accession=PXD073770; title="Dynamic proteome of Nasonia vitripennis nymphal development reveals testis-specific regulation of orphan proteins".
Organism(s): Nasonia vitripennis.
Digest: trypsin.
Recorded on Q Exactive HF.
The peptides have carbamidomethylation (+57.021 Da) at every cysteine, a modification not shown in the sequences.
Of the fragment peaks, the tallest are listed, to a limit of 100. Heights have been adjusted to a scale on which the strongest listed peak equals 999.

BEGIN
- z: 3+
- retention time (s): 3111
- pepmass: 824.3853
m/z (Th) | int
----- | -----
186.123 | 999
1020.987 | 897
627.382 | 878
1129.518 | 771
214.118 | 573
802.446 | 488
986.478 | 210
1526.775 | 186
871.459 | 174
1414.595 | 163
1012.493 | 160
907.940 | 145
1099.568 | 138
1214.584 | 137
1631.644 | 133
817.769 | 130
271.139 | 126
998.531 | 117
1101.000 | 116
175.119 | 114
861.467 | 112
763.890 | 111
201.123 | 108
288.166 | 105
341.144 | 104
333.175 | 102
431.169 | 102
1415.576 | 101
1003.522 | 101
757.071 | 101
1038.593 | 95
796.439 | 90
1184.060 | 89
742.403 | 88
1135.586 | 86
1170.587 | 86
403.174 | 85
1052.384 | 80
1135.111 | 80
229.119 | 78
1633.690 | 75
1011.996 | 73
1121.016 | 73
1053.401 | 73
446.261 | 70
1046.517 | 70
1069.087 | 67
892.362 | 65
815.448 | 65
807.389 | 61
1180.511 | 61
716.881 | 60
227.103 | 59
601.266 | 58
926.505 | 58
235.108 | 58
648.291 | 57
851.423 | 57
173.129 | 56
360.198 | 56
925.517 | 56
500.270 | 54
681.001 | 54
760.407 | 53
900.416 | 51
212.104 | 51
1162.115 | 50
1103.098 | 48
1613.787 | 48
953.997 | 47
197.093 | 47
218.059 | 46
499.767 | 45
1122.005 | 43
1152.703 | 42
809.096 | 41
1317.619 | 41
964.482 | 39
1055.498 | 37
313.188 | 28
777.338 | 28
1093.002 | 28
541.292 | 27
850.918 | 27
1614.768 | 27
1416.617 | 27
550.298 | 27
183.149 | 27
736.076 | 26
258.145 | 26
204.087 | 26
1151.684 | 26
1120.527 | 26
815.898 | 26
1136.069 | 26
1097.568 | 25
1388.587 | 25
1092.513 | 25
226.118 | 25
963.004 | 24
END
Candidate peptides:
1) NVGCPENSSPSKDIDEDPLLER	very high, 99%
Chemical formula: C101H163N29O41S
Calculated mass: 2470.1282 Da
Share of listed intensity explained: 59%
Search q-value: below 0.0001
Fragment annotation: y1 (175.12) | y5 (627.38) | y6 (742.40) | y7 (871.46) | y8 (986.48) | y9 (1099.57) | y10 (1214.58) | y13 (1526.78) | y13++ (763.89) | y14 (1613.79) | y14++ (807.39) | y15++ (850.92) | y16++ (907.94) | y18++ (1020.99) | y19++ (1101.00) | y20++ (1129.52) | b2 (214.12) | b3 (271.14) | b4 (431.17) | y18-H2O++ (1012.00) | y18-NH3++ (1012.49) | y20-H2O++ (1120.53) | y20-NH3++ (1121.02) | b2-NH3 (197.09) | a2 (186.12) | a4 (403.17) | int. GC (218.06) | int. PE (227.10) | int. DI (229.12) | int. PSK (313.19) | int. PEN (341.14)
Apparently also in the isolation window: VTPQRTEIILM[Oxidation]ATHTQSVLGEK, charge 3, m/z 823.45; its peaks: b2 (201.12) | y3 (333.18) | y4 (446.26) | y8 (861.47) | y9 (998.53) | b9 (1038.59)